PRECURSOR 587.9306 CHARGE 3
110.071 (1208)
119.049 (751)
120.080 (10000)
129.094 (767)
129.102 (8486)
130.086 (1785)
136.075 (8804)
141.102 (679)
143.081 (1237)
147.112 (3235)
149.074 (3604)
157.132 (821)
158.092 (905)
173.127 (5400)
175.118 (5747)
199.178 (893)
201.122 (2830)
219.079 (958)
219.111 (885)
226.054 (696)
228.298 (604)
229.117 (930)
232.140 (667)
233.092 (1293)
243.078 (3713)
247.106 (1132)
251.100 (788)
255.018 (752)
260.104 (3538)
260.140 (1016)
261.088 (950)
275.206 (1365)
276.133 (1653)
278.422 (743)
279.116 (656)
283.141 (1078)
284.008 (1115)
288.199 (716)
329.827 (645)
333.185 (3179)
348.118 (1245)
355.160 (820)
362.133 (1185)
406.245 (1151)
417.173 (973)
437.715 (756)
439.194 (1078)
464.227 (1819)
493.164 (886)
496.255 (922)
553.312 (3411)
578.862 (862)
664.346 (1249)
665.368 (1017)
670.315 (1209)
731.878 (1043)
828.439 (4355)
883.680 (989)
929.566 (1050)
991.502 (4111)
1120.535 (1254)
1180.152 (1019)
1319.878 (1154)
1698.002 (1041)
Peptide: MQYSMEYFQFMKK selected as M+1, probable
Modifications: none
Theoretical neutral mass: 1759.7772 Da
Bond coverage: 8 of 12
From protein: Ubiquitin carboxyl-terminal hydrolase 9X (USP9X, Q93008)
Residues: 2003-2015
Organism: Homo sapiens
Observed mass: 1760.770 Da (M+1 peak)
Labelled peaks: 147.11: y1+, 275.21: y2+, 406.25: y3+, 553.31: y4+, 828.44: y6+, 991.50: y7+, 496.26: y7++, 1120.54: y8+, 260.10: b2+, 129.10: y1-H2O+, 130.09: y1-NH3+, 664.35: y5-NH3+, 243.08: b2-NH3+, 219.08: internal SM, 233.09: internal ME-CO, 251.10: internal YS, 260.14: internal MK, 261.09: internal ME, 276.13: internal FQ, 279.12: internal FM, 348.12: internal SME, 439.19: internal YFQ, 120.08: imm(F), 136.08: imm(Y)

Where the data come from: The biological source of the sample is Homo sapiens. Protein digestion was performed with trypsin. Dissociation method: HCD.